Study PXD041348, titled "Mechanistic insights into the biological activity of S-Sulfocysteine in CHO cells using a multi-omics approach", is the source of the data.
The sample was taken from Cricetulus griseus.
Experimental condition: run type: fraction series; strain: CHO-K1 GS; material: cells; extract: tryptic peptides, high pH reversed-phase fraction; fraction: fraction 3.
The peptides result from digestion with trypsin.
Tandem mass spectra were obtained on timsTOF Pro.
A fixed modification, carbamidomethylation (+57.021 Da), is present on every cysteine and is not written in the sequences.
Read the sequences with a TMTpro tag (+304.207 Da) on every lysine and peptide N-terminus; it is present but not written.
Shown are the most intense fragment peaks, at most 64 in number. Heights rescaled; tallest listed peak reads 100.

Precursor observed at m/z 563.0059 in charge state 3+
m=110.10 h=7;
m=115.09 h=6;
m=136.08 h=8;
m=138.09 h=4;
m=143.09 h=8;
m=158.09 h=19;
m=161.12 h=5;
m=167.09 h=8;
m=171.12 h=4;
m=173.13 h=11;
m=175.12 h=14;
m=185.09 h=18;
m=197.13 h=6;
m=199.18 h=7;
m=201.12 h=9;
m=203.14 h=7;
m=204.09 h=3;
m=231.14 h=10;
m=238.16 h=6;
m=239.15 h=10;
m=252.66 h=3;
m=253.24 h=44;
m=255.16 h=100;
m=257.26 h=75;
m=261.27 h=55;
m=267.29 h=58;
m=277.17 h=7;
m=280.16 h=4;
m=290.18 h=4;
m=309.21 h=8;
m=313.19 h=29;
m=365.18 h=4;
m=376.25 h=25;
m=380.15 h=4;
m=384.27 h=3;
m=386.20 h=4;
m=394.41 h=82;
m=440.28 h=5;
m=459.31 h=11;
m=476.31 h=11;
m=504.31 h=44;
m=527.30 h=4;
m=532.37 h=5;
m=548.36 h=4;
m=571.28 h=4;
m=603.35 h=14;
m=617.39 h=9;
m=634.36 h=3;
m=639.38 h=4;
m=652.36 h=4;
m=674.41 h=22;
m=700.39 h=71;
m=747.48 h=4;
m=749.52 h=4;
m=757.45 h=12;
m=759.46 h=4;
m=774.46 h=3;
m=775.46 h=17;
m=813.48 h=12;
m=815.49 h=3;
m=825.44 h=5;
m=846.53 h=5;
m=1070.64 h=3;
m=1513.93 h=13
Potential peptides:
#1 AQIGTVLPSLIDR	0.99
Calculated mass: 1686.0001 Da; Precursor error: -2.5 ppm; Explained intensity: 29%; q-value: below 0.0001
Fragment matches:
- 158.09: y1-NH3+
- 175.12: y1+
- 376.25: b1+
- 386.20: y3-NH3+
- 476.31: a2+
- 504.31: b2+
- 527.30: y10-NH3++
- 603.35: y5+
- 617.39: b3+
- 674.41: b4+
- 700.39: y6+
- 757.45: b5-H2O+
- 775.46: b5+
- 813.48: y7+
- 1070.64: y10+